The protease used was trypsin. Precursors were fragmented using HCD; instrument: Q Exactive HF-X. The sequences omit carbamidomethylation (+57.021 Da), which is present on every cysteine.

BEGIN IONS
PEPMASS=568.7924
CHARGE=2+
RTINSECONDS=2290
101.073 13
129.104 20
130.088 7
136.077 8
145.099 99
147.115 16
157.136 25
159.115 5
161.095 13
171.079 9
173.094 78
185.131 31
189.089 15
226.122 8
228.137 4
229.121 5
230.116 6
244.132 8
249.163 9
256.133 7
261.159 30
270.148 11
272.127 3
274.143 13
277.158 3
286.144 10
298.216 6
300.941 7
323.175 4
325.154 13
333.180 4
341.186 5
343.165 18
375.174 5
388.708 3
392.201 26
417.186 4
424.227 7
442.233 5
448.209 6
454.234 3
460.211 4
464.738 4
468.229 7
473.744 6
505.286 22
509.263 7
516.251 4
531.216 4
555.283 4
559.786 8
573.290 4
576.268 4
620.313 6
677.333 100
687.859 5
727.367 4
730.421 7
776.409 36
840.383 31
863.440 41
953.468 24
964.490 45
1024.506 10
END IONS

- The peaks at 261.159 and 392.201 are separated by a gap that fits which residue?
  Gap: 131.042 | Match: methionine (M) | Residue mass: 131.040

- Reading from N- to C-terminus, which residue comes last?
  The residue is lysine (K).

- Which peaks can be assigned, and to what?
  y1+ +K (147.12), y2+ +N (261.16), y3+ +M (392.20), y4+ +I (505.29), y5+ +D (620.31), y6+ +G (677.33), y7+ +V (776.41), y7++ (388.71), y8+ +S (863.44), y9+ +T (964.49), b2+ +TA (173.09), b3+ +T (274.14), y1-H2O+ (129.10), y1-NH3+ (130.09), y2-NH3+ (244.13), y3-NH3+ (375.17), y9-H2O++ (473.74), y10-H2O++ (509.26), b3-H2O+ (256.13), b4-H2O+ (343.17), b5-H2O+ (442.23), b8-H2O+ (727.37), a2+ (145.10), parent-H2O++ (559.79), internal-TS-CO (161.10), internal-TS-H2O (171.08), internal-TS (189.09), internal-DI (229.12), internal-VGD (272.13), internal-GDI (286.14), internal-GDIM (417.19)

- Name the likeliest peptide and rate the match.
    TATSVGDIMNK (99%)
Likely co-fragmented peptide: LALYTQDADK (2+), giving b2+ (185.13), b3+ (298.22), y3+ (333.18), y4+ (448.21), y5+ (576.27), y7+ (840.38), y8+ (953.47), y9+ (1024.51)